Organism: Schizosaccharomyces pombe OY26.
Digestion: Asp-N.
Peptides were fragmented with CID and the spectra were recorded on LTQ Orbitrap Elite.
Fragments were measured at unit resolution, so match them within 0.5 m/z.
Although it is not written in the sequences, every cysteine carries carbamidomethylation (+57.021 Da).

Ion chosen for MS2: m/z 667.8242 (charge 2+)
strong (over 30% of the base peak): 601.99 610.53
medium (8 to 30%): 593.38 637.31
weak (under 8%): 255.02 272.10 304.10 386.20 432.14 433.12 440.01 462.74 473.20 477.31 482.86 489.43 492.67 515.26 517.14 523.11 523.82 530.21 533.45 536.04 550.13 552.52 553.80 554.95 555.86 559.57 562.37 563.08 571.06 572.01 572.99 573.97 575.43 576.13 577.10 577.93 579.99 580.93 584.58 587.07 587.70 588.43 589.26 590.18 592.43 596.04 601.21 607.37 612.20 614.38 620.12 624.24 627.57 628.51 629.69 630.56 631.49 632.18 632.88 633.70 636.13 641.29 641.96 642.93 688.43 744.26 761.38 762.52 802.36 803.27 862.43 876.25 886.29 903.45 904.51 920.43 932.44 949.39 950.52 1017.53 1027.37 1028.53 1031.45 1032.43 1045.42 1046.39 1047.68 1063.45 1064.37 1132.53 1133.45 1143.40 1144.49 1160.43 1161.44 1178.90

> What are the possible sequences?
DRNSTNNTKER (confident)

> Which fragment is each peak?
[(272.10, "b2"), (473.20, "b4"), (610.53, "y10++"), (761.38, "y6"), (762.52, "y6 iso1"), (862.43, "y7"), (932.44, "y8-NH3"), (949.39, "y8"), (950.52, "y8 iso1"), (1031.45, "b9"), (1032.43, "b9 iso1"), (1045.42, "y9-H2O"), (1046.39, "y9-NH3"), (1063.45, "y9"), (1064.37, "y9 iso1"), (1160.43, "b10"), (1161.44, "b10 iso1")]

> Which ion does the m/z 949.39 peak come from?
m/z: 949.39 | Ion: y8 | Description: the last 8 residues (STNNTKER), charge 1+

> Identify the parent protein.
26S proteasome regulatory subunit rpn1 (rpn1, P87048), residues 30 to 40.

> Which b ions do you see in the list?
b2, b4, b9 and b10.

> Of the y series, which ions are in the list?
y6, y7, y8, y9 and y10.